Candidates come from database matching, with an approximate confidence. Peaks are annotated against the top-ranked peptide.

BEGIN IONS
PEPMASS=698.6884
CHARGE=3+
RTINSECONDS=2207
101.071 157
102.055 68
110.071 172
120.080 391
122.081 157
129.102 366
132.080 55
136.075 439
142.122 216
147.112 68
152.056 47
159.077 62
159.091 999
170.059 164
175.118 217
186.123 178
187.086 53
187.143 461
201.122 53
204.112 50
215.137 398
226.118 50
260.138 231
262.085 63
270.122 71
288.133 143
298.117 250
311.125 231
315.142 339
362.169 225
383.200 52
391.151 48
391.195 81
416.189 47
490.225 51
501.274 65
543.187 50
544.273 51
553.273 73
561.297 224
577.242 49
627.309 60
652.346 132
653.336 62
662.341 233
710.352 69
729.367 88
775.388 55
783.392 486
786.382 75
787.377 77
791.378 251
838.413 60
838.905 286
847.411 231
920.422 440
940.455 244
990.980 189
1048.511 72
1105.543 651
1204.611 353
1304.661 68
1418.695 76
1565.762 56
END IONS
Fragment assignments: 175.12 y1+ +R, 391.20 y3+ +TD, 561.30 y5+ +GI, 662.34 y6+ +T, 920.42 y8+ +EE, 1048.51 y9+ +K, 1105.54 y10+ +G, 553.27 y10++, 1204.61 y11+ +V, 1418.70 y13+ +DV, 1565.76 y14+ +F, 783.39 y14++, 847.41 y15++ +Q, 940.46 y16++ +W, 627.31 y16+++, 990.98 y17++ +T, 215.14 b2+ +IT, 791.38 b6+, 652.35 b11++, 544.27 y5-NH3+, 838.41 y15-H2O++, 838.91 y15-NH3++, 383.20 b3-H2O+, 787.38 b14-NH3++, 187.14 a2+, 159.08 int(TG), 186.12 int(GK), 260.14 int(TW-CO), 270.12 int(TW-H2O), 288.13 int(TW), 315.14 int(WQ), 362.17 int(FDV), 416.19 int(TWQ), 490.23 int(QFDV), 101.07 imm. Q, 102.06 imm. E, 120.08 imm. F, 159.09 imm. W
Putative peptide: ITWQFDVVGKEETGITDR (prob. 99%)
Formula: C93H144N24O31; Monoisotopic mass: 2093.0429 Da; Precursor mass error: +0.2 ppm; Bond coverage: 15 of 17; From protein: Heme transport protein HutA (VC_A0576, Q9KM13)

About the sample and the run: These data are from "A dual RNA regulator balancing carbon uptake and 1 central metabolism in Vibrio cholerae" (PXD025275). The sample analysed here came from Vibrio cholerae O1 biovar El Tor str. N16961. Recorded for this sample: material: cell lysate immunoprecipitate; genotype: wild type with empty vector control; treatment: anti-FLAG pull-down; medium: LB; time: mid-log phase. Digest: trypsin. For these measurements the instrument was Q Exactive Plus and fragmentation was done by HCD.